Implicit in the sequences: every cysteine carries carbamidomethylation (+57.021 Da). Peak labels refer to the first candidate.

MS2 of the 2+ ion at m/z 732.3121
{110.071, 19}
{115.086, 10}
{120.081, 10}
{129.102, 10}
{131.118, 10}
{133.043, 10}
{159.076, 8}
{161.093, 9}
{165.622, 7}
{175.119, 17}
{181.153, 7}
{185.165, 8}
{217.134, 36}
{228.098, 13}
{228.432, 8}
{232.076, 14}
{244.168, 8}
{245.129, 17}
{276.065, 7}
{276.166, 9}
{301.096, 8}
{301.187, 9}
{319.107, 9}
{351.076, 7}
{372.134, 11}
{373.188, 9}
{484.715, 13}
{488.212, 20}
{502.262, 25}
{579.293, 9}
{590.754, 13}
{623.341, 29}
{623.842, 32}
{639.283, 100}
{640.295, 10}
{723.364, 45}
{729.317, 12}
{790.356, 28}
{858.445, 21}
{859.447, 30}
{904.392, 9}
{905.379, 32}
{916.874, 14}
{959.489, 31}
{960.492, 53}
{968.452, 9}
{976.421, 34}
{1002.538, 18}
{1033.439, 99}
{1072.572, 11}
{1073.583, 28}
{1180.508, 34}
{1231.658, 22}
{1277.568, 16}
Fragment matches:
y_1 +R	175.119
y_2 +T	276.166
y_4 +PE	502.262
y_6 +CQ	790.356
y_7 +D	905.379
y_8 +A	976.421
y_9 +G	1033.439
y_10 +F	1180.508
y_10^2+	590.754
y_11 +P	1277.568
y_11^2+	639.283
b_5	488.212
a_2	159.076
int. PF-CO	217.134
int. PF	245.129
int. DC	276.065
int. PFGA	373.188
F immonium	120.081
C(cam) immonium	133.043
Peptide call: ADPFGADCQPETR
Probability correct: 75%

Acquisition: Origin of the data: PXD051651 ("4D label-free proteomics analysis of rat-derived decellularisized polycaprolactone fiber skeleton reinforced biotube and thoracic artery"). Sample: Rattus norvegicus. Protein digestion was performed with trypsin. Acquisition details: instrument Orbitrap Fusion, fragmentation HCD.